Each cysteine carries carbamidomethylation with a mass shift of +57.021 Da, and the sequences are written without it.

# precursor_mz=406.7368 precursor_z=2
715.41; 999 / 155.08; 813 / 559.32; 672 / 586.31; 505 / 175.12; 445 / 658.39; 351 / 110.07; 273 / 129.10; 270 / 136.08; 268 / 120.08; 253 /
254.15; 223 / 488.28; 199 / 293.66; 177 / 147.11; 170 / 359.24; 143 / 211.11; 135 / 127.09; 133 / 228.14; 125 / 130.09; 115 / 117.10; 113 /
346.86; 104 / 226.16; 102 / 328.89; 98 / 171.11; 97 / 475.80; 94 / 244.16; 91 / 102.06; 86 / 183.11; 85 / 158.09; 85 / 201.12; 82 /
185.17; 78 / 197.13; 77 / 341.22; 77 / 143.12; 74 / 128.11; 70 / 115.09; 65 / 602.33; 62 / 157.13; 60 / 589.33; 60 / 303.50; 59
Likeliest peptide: PGVAEALR (confidence 0.99)
Precursor mass error: +4.7 ppm; Cleavages seen: 6 of 7; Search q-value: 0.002; From protein: BrxA/BrxB family bacilliredoxin (KB449_25360, A0ABT6TNH5); Residues: 62-69
Explained peaks: 102.06 immonium E | 127.09 a2 | 143.12 internal-VA-28 | 155.08 b2 | 158.09 y1-17 | 171.11 internal-VA | 175.12 y1 | 226.16 a3 | 228.14 internal-GVA | 254.15 b3 | 359.24 y3 | 488.28 y4 | 559.32 y5 | 658.39 y6 | 715.41 y7

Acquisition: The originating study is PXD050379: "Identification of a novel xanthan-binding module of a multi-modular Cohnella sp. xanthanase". Sample: Cohnella sp. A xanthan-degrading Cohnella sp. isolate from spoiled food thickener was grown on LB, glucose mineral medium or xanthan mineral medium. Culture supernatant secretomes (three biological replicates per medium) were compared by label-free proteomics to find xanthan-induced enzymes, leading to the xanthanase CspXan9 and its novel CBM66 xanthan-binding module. Experimental condition: strain: 56 VKM B-36720; genome: JAZDQE000000000; material: culture supernatant (secretome); extract: in-gel tryptic digest. For digestion, trypsin was used. The spectra come from Q Exactive HF, and fragmentation was by HCD.